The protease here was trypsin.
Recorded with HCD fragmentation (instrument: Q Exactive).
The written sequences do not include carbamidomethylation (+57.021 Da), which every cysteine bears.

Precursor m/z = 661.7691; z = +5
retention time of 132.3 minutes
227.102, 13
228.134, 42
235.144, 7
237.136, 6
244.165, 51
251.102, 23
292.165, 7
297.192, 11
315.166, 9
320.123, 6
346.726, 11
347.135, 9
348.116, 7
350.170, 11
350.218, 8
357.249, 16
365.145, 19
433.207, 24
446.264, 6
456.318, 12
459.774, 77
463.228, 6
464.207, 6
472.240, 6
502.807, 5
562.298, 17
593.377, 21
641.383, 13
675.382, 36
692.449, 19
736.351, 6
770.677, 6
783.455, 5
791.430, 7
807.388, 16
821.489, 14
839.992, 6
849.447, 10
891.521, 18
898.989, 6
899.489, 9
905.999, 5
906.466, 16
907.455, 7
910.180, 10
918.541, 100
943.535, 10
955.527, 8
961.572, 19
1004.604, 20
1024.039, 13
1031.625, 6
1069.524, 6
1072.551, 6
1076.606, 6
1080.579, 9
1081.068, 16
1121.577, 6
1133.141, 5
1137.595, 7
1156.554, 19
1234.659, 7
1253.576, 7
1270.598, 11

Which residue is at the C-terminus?
That is lysine (K).

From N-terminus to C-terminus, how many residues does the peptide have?
28 residues in total.

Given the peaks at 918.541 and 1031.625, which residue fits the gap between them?
The spacing comes out at 113.084. That corresponds to leucine or isoleucine (L/I), residue mass 113.084.

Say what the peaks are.
y8 = 918.541; y8 2+ = 459.774; y2 = 244.165; b2 = 228.134; PEVHVL internal = 675.382; SY internal = 251.102; y5 = 593.377; NSY internal = 365.145; y6 = 692.449; y16 2+ = 961.572; PEVHV internal = 562.298; y3 = 357.249; y7 = 821.489; PE internal = 227.102; y16 3+ = 641.383; y4 = 456.318; y6 2+ = 346.726; y5 2+ = 297.192; SYV internal = 350.170; y23 3+ = 910.180; b3 = 315.166; NSY-H2O internal = 347.135; HVL internal = 350.218; YK internal = 292.165; b19 2+ = 1137.595; y18 2+ = 1076.606; VH internal = 237.136; KLDD internal = 472.240; b18-NH3 2+ = 1072.551; PEVH internal = 463.228; y9 = 1031.625; y19 2+ = 1133.141

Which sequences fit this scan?
- INSYVATYKLDDPQWRPLLLPEVHVLPK (prob. 99%)

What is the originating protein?
Uncharacterized protein (LtaPh_1503300, A0A640KHI2, Leishmania tarentolae), residues 140 to 167.

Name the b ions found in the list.
b2, b3 and b19.

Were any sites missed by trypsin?
1, located after K9.